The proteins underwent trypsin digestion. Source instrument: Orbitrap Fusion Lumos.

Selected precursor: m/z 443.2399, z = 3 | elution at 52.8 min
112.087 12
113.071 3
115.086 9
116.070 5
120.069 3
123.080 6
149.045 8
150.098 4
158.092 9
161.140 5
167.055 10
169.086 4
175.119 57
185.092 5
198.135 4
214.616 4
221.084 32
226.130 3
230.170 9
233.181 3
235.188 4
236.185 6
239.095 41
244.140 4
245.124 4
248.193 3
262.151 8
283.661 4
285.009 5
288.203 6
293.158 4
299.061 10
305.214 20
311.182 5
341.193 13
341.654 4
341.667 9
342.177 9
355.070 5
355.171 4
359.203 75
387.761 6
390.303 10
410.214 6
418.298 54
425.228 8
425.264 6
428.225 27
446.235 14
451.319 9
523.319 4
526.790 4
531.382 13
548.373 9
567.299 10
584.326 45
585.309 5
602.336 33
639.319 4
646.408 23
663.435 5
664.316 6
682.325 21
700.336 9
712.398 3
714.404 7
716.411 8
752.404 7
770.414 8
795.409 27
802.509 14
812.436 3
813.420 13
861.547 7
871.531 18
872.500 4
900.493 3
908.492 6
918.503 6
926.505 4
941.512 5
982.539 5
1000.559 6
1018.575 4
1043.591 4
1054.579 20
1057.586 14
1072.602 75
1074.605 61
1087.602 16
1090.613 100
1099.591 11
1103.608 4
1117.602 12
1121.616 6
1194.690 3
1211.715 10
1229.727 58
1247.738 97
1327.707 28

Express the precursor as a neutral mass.
The calculation (m/z − 1.00728) × 3 returns 1326.698 Da.

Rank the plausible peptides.
[+304.2071]-LLDRS[+79.9663]PSR 0.99

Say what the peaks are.
112.087 [imm(R-NH3)] | 158.092 [y1-NH3] | 175.119 [y1] | 214.616 [y4-H3PO4^2] | 244.140 [y2-H2O] | 245.124 [y2-NH3] | 262.151 [y2] | 305.214 [whole tag] | 341.193 [y3-H2O] | 341.654 [y5^2] | 342.177 [y3-NH3] | 359.203 [y3] | 390.303 [a1] | 418.298 [b1] | 428.225 [y4-H3PO4] | 531.382 [b2] | 584.326 [y5-H3PO4] | 646.408 [b3] | 802.509 [b4] | 812.436 [y7-H3PO4] | 871.531 [b5-H3PO4] | 1327.707 [precursor]

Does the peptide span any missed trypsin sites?
1; cleavage was missed after R4.